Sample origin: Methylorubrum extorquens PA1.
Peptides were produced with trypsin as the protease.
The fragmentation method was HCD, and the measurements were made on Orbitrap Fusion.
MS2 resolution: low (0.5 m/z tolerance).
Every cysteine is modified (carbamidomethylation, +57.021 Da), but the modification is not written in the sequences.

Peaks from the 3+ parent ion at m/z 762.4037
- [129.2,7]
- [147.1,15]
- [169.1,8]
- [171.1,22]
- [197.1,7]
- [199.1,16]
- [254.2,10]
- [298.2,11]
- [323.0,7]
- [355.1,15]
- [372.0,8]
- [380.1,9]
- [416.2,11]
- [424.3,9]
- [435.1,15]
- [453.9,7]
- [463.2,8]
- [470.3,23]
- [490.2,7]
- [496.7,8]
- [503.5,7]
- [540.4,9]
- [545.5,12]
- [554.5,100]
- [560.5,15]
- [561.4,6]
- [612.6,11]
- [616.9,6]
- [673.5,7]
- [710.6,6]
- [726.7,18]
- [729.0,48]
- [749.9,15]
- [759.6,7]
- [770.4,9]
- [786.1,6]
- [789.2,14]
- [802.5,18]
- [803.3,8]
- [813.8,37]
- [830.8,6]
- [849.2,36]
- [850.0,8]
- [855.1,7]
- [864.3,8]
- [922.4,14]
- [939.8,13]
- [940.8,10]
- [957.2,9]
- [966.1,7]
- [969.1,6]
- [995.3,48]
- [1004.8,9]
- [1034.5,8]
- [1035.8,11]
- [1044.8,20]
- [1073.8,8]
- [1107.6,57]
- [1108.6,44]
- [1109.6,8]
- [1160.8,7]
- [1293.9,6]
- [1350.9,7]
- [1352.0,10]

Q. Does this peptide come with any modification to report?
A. Nope.

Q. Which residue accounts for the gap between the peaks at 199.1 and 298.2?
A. A residue mass of 99.1, that of valine (V), matches the observed gap of 99.1.

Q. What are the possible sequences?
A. TPVGSFAGAFGSVPAHELGATAIK - 99%

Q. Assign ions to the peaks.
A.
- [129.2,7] y1-H2O
- [147.1,15] y1
- [169.1,8] none
- [171.1,22] a2
- [197.1,7] none
- [199.1,16] b2
- [254.2,10] none
- [298.2,11] b3
- [323.0,7] none
- [355.1,15] b4
- [372.0,8] none
- [380.1,9] none
- [416.2,11] none
- [424.3,9] b5-H2O
- [435.1,15] none
- [453.9,7] none
- [463.2,8] none
- [470.3,23] y9++
- [490.2,7] none
- [496.7,8] none
- [503.5,7] y5
- [540.4,9] b12++
- [545.5,12] none
- [554.5,100] y11++
- [560.5,15] y6 or y18-H2O+++
- [561.4,6] none
- [612.6,11] none
- [616.9,6] none
- [673.5,7] y7
- [710.6,6] none
- [726.7,18] none
- [729.0,48] y23+++
- [749.9,15] none
- [759.6,7] none
- [770.4,9] b9-H2O
- [786.1,6] none
- [789.2,14] none
- [802.5,18] y8
- [803.3,8] none
- [813.8,37] y17++
- [830.8,6] none
- [849.2,36] y18++
- [850.0,8] none
- [855.1,7] none
- [864.3,8] none
- [922.4,14] y19++ or y9-NH3
- [939.8,13] y9
- [940.8,10] none
- [957.2,9] y20-H2O++
- [966.1,7] y20++
- [969.1,6] b21-H2O++
- [995.3,48] none
- [1004.8,9] none
- [1034.5,8] none
- [1035.8,11] none
- [1044.8,20] none
- [1073.8,8] none
- [1107.6,57] y11
- [1108.6,44] y11 13C
- [1109.6,8] none
- [1160.8,7] none
- [1293.9,6] y13
- [1350.9,7] y14
- [1352.0,10] none

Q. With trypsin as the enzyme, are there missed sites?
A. Zero.